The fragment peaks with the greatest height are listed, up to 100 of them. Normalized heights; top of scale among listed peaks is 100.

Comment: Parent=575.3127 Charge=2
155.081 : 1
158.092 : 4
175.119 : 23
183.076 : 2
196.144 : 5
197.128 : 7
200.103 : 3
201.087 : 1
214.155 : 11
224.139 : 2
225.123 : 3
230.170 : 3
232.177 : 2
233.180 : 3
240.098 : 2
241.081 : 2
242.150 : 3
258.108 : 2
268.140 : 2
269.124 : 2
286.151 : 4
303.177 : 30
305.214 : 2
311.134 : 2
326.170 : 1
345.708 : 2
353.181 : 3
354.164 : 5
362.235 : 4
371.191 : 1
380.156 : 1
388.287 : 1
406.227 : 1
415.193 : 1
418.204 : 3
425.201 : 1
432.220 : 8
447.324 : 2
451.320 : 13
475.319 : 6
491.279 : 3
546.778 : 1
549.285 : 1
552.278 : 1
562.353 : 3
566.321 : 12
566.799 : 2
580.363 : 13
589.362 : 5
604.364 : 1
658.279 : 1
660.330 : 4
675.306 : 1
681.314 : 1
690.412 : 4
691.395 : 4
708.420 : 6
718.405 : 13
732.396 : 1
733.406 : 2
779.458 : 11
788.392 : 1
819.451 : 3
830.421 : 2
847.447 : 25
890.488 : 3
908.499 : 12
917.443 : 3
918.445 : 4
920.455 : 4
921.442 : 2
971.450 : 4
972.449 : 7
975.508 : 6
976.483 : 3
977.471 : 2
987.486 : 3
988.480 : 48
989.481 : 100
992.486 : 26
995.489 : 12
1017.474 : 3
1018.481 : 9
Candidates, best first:
1) [TMTpro]-GLNEEQR (prob. 99%)
Elemental formula: C41[13C]7H81N13[15N]2O17
Monoisotopic mass: 1148.6110 Da
Matched intensity: 27%
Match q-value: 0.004
Matched peaks: 175.119: y1 | 303.177: y2 | 432.220: y3 | 675.306: y5 | 788.392: y6 | 362.235: b1 | 475.319: b2 | 589.362: b3 | 718.405: b4 | 847.447: b5 | 975.508: b6 | 158.092: y1-NH3 | 286.151: y2-NH3 | 415.193: y3-NH3 | 658.279: y5-NH3 | 830.421: b5-NH3 | 447.324: a2 | 690.412: a4 | 819.451: a5 | 566.799: prec-NH3^2 | 305.214: tag ion

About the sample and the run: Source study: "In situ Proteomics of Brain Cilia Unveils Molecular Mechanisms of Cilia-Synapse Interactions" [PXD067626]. Sample organism: Mus musculus. Recorded for this sample: extract: streptavidin-enriched biotinylated proteins; fraction: fraction 1. Enzymatic digestion was performed using trypsin. Method used for fragmentation: HCD.